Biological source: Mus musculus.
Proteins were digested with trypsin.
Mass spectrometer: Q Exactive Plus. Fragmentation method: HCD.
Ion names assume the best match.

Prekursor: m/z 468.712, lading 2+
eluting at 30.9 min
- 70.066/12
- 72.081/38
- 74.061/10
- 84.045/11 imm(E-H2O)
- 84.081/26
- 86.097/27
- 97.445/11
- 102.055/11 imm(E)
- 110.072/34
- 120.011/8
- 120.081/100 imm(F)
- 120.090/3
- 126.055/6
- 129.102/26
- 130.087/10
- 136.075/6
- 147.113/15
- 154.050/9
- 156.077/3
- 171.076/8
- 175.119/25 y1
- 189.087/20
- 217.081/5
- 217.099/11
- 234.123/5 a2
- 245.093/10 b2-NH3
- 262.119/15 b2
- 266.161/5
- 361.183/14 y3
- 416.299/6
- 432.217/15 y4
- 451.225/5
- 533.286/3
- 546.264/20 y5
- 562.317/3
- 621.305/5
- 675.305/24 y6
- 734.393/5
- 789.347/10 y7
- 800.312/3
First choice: FNENAADR
How sure: 99%
Species: Mus musculus
Observed mass: 935.409 Da